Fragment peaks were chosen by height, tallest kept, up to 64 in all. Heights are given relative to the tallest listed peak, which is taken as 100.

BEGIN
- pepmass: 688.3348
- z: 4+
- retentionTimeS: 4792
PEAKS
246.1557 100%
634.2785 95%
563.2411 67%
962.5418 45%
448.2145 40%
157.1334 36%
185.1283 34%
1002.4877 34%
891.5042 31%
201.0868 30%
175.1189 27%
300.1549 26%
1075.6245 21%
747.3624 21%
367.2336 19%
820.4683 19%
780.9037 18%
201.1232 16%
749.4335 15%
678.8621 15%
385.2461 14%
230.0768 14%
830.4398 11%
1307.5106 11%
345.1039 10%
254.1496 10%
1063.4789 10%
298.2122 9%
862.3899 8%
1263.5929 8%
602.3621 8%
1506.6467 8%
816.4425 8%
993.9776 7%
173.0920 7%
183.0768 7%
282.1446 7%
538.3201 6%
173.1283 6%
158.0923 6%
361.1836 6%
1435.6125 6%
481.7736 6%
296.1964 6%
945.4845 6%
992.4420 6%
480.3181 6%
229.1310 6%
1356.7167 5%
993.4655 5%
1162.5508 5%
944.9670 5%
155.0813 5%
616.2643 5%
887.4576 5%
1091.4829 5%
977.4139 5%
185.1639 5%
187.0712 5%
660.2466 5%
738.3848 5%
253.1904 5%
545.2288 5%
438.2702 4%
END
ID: ALLSLAKGDRSEDFGVNDDLADSDAR [very high]
Modified residues: none; Molecular formula: C114H184N34O45; Monoisotopic mass: 2749.3155 Da; Mass error: -2.0 ppm; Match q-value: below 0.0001; Order not fixed by the main ion series: A1-L2, L5-A6, K7-D13, F14-G15
Annotation:
157.13: a2
158.09: y1-17
173.13: int(LS-28)
175.12: y1
185.13: b2
187.07: int(AD)
201.12: int(LS)
229.13: y2-17
230.08: int(ND)
246.16: y2
298.21: b3
345.10: int(NDD)
361.18: y3
367.23: b4-18
385.25: b4
448.21: y4
480.32: b5-18
545.23: y5-18
563.24: y5
616.26: y6-18
634.28: y6
678.86: b13^2
747.36: y7
780.90: b15^2
830.44: b16^2
862.39: y8
887.46: b17^2
944.97: b18^2
977.41: y9
993.98: b19-17^2
1002.49: b19^2
1091.48: y20^2
1356.72: b13
Probable co-eluting peptide: EAVIAAAFAKLDR, 2+, precursor 687.89. Ions: b2 201.09, b3 300.15, y5 602.36, y6 749.43, y7 820.47, y8 891.50, y9 962.54, y10 1075.62

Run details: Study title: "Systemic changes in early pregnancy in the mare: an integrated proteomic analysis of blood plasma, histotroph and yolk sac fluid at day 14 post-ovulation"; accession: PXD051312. Taxonomy: Equus caballus. Digestion of the proteins employed trypsin. Tandem mass spectra were obtained by HCD.